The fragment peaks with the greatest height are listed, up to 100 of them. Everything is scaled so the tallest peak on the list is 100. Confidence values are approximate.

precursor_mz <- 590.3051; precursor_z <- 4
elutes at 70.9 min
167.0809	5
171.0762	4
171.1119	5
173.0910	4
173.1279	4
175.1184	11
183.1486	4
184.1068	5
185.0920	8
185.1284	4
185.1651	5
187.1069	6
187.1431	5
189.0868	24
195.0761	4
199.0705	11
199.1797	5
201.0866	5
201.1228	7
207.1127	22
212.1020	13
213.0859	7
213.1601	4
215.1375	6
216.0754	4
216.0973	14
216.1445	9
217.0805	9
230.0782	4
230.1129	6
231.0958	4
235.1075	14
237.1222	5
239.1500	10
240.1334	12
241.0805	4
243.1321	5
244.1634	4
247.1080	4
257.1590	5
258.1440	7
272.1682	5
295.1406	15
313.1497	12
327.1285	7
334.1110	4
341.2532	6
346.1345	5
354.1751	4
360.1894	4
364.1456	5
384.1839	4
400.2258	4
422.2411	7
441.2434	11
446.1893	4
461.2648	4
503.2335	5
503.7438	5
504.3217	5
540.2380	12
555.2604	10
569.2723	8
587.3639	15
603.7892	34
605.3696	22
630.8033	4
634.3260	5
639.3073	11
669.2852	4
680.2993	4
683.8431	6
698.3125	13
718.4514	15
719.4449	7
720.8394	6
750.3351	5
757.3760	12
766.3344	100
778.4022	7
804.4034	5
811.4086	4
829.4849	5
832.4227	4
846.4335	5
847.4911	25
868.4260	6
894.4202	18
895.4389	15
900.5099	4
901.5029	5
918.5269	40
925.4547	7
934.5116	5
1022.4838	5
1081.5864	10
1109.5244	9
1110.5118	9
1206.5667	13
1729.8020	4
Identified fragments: nothing assigned
Call: none found

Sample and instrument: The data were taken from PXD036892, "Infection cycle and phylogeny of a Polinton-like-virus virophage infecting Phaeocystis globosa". Sample conditions: method: Q Exactive HF. The enzyme used for digestion was trypsin. Fragmentation method: HCD.